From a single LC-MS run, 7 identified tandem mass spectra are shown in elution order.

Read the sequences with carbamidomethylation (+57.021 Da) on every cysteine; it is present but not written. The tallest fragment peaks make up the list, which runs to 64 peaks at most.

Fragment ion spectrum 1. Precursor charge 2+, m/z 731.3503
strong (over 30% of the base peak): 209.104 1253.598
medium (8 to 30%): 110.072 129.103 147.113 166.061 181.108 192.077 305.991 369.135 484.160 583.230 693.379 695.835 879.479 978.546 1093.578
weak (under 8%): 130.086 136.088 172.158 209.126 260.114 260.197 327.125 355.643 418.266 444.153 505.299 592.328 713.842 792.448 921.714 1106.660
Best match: AHCDVSVTSSSAIK, very high
Mods: only the fixed ones; Measured neutral mass: 1460.686 Da
Labelled peaks:
  110.072 immonium H
  129.103 y1-H2O
  130.086 y1-NH3
  147.113 y1
  181.108 a2
  209.104 b2
  260.197 y2
  369.135 b3
  418.266 y4
  484.160 b4
  505.299 y5
  583.230 b5
  592.328 y6
  693.379 y7
  695.835 y13^2
  792.448 y8
  879.479 y9
  978.546 y10
  1093.578 y11
  1253.598 y12

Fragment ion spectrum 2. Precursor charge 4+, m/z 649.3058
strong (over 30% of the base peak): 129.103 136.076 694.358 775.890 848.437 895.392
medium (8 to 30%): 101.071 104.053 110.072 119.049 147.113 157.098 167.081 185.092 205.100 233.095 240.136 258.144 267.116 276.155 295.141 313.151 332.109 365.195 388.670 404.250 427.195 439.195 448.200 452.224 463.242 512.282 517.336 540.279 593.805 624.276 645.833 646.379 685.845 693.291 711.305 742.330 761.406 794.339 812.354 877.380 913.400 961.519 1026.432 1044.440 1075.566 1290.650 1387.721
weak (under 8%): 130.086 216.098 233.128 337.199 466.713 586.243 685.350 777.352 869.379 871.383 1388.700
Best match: AGVHSGDSTTMYPSQNISDEIKEK, very high
Mods: none; Measured neutral mass: 2593.194 Da
Labelled peaks:
  101.071 a2
  104.053 immonium M
  110.072 immonium H
  129.103 y1-H2O
  130.086 y1-NH3
  136.076 immonium Y
  147.113 y1
  157.098 internal GV
  167.081 internal PS-H2O
  185.092 internal PS
  205.100 internal TM-CO
  216.098 internal SQ
  233.095 internal TM
  258.144 y2-H2O
  276.155 y2
  295.141 internal PSQ-H2O
  313.151 internal PSQ
  332.109 internal SDE
  337.199 a4
  365.195 b4
  404.250 y3
  427.195 internal PSQN
  448.200 b10-H2O^2
  452.224 b5
  463.242 y12^3
  517.336 y4
  540.279 internal PSQNI
  593.805 y10-NH3^2
  624.276 b7
  645.833 y11^2
  646.379 y5
  685.350 y12-H2O^2
  685.845 y12-NH3^2
  693.291 b8-H2O
  694.358 y12^2
  711.305 b8
  761.406 y6
  775.890 y13^2
  794.339 b9-H2O
  812.354 b9
  848.437 y7
  895.392 b10-H2O
  913.400 b10
  961.519 y8
  1026.432 b11-H2O
  1044.440 b11
  1075.566 y9
  1290.650 y11
  1387.721 y12

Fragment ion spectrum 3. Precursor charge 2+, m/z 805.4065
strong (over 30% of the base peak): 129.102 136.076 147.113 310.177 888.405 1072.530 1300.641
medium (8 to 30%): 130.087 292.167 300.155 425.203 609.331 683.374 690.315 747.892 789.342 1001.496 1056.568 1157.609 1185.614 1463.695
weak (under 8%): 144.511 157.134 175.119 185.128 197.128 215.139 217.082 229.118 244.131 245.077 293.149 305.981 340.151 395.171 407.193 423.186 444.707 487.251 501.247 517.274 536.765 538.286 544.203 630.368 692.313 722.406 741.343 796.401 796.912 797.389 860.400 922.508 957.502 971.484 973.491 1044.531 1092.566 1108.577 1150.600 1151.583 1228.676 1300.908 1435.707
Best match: DETRTGEVIALDYK, very high
Mods: none; Measured neutral mass: 1608.798 Da
Labelled peaks:
  129.102 y1-H2O
  130.087 y1-NH3
  136.076 immonium Y
  147.113 y1
  157.134 internal IA-CO
  185.128 internal IA
  217.082 a2
  229.118 internal EV
  245.077 b2
  292.167 y2-H2O
  293.149 y2-NH3
  300.155 internal ALD
  310.177 y2
  395.171 b7^2
  407.193 y3-H2O
  425.203 y3
  444.707 b8^2
  501.247 b9^2
  536.765 b10^2
  538.286 y4
  609.331 y5
  683.374 y12^2
  722.406 y6
  747.892 y13^2
  789.342 b7
  796.401 prec-H2O^2
  888.405 b8
  973.491 a9
  1001.496 b9
  1044.531 a10
  1072.530 b10
  1108.577 y10
  1157.609 a11
  1185.614 b11
  1300.641 b12
  1435.707 a13
  1463.695 b13

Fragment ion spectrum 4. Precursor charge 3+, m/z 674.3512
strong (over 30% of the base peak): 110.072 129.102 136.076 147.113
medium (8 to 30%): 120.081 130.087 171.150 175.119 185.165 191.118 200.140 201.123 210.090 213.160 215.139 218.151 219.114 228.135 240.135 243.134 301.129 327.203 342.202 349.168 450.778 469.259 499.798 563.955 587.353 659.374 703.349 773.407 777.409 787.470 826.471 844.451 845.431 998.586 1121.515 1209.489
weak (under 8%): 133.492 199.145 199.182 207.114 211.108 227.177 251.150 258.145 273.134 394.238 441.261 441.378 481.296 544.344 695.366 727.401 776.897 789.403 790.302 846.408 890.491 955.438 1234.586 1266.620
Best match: AFIHYASTDDLKDVNIAK, very high
Mods: none; Measured neutral mass: 2020.032 Da
Labelled peaks:
  110.072 immonium H
  120.081 immonium F
  129.102 y1-H2O
  130.087 y1-NH3
  136.076 immonium Y
  147.113 y1
  191.118 a2
  200.140 y2-H2O
  201.123 y2-NH3
  218.151 y2
  219.114 b2
  228.135 internal NI
  251.150 internal IH
  273.134 internal HY-CO
  301.129 internal HY
  327.203 internal VNI
  394.238 y7^2
  441.261 a4
  450.778 y8^2
  469.259 b4
  544.344 y5
  563.955 y15^3
  659.374 y6
  695.366 y13^2
  703.349 b6
  776.897 y14^2
  787.470 y7
  845.431 y15^2
  1234.586 b11

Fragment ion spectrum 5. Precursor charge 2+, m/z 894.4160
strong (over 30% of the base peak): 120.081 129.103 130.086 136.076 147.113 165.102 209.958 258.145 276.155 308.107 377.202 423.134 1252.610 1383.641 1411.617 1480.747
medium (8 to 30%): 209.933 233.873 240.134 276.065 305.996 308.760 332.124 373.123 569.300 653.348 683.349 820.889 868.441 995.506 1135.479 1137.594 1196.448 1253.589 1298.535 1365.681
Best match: FCDIDAAARDYITEK, very high
Mods: only the fixed ones; Measured neutral mass: 1786.817 Da
Labelled peaks:
  120.081 immonium F
  129.103 y1-H2O
  130.086 y1-NH3
  136.076 immonium Y
  147.113 y1
  258.145 y2-H2O
  276.065 internal CD
  276.155 y2
  308.107 b2
  377.202 y3
  423.134 b3
  569.300 y10^2
  653.348 y5
  683.349 y12^2
  820.889 y14^2
  995.506 y8
  1135.479 b10
  1137.594 y10
  1252.610 y11
  1298.535 b11
  1365.681 y12
  1383.641 a12
  1411.617 b12
  1480.747 y13

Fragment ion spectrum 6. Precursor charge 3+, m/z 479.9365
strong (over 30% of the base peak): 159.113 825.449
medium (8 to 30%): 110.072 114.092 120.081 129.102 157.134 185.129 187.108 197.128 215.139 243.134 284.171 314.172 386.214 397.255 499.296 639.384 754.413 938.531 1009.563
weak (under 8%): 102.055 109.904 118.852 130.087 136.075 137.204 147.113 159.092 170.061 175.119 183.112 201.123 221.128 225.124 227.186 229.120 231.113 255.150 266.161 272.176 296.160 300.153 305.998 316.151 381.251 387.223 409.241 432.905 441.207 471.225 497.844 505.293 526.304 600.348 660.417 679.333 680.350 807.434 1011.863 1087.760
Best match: SVELALADLELHK, very high
Mods: none; Measured neutral mass: 1436.788 Da
Labelled peaks:
  102.055 immonium E
  110.072 immonium H
  129.102 y1-H2O
  130.087 y1-NH3
  147.113 y1
  157.134 internal LA-CO
  159.113 a2
  185.129 internal LA
  187.108 b2
  201.123 internal VE-CO
  215.139 internal EL-CO
  225.124 internal EL-H2O
  229.120 internal VE
  243.134 internal EL
  266.161 y2-H2O
  284.171 y2
  296.160 internal ELA-H2O
  300.153 internal LAD
  314.172 internal ELA
  316.151 b3
  397.255 y3
  505.293 y9^2
  526.304 y4
  639.384 y5
  754.413 y6
  807.434 y7-H2O
  825.449 y7
  938.531 y8
  1009.563 y9

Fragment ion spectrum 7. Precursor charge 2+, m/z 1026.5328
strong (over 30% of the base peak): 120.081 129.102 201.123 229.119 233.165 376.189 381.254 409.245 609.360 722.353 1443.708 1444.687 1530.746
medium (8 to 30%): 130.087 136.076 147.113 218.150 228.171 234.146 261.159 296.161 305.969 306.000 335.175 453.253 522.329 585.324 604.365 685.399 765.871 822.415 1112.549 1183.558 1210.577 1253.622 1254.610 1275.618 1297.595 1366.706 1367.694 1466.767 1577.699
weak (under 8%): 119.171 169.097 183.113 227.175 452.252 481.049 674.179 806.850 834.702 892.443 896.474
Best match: [-17.0265]-QALLLSPAYSEYEKELSK, very high
Mods: cyclisation to pyroglutamate on the N-terminus; Measured neutral mass: 2051.051 Da
Labelled peaks:
  129.102 y1-H2O
  130.087 y1-NH3
  136.076 immonium Y
  147.113 y1
  169.097 internal PA
  183.113 internal LS-H2O
  201.123 internal LS
  227.175 internal LL
  234.146 y2
  296.161 b3
  409.245 b4
  522.329 b5
  604.365 y5
  609.360 b6
  722.353 y12^2
  765.871 y13^2
  822.415 y14^2
  896.474 y7
  1112.549 y9
  1275.618 y10
  1443.708 y12
  1530.746 y13

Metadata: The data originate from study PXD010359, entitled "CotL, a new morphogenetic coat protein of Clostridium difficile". The sample under study is from Clostridioides difficile 630. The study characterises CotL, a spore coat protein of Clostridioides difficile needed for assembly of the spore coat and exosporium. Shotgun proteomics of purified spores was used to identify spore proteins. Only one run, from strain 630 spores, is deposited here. Sample conditions: strain: 630; material: spores; extract: total spore proteins, urea 8 M. Peptides were produced with trypsin as the protease. Fragmentation was carried out by HCD, with Q Exactive HF as the instrument.